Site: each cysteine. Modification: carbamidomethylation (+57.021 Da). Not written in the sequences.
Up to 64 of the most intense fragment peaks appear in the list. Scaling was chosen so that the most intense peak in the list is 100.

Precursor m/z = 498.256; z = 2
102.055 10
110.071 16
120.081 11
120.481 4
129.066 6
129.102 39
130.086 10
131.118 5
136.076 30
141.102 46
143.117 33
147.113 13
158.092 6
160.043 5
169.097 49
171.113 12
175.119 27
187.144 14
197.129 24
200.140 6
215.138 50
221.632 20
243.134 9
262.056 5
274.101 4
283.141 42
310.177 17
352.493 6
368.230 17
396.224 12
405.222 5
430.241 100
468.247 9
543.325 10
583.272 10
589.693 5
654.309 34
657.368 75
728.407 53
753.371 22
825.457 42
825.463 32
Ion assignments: a1 at 102.055, y1-18 at 129.102, y1-17 at 130.086, Y immonium at 136.076, y1 at 147.113, a2 at 215.138, b2 at 243.134, y2 at 310.177, y4 at 468.247, y5 at 583.272, y6 at 654.309, y7 at 753.371
What it could be:
- EIVADGTYK	0.99
Chemical formula: C44H70N10O16
Monoisotopic mass: 994.4971 Da
Share of listed intensity explained: 27%
Backbone bonds with an ion: 6 of 8
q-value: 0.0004
Neutral mass: 994.497 Da

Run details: Proteins were cut into peptides with trypsin. What were the spectra measured on? Orbitrap Fusion. The software merged each recognised isotope cluster into one peak at charge 1.